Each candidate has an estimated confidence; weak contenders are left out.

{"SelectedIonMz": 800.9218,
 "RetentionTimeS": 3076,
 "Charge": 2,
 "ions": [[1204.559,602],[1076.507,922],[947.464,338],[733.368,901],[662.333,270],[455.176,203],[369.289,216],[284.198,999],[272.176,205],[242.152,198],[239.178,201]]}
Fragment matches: 242.152 = int. IQ; 272.176 = y2; 284.198 = b3; 662.333 = y6; 733.368 = y7; 947.464 = y9; 1076.507 = y10; 1204.559 = y11
Proposed peptides:
#1 LGLIQEDVASSCIPR	firm, 99%
Calculated mass: 1599.8290 Da
Error: +0.0 ppm
Share of listed intensity explained: 88%
Bond coverage: 7 of 14
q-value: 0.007
Source protein: Serine/arginine repetitive matrix protein 2 (Srrm2, Q8BTI8)
Residues: 1133-1147
Precursor neutral mass: 1599.829 Da
Order not fixed by the main ion series: L1-L3, D7-V8, S10-I13, P14-R15

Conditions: Sampled organism(s): Mus musculus. Experimental condition: strain: mouse embryonic fibroblasts, K-Ras G12V; material: cells; extract: Hsc70 co-immunoprecipitation. Protein digestion was performed with trypsin. Instrument = Q Exactive.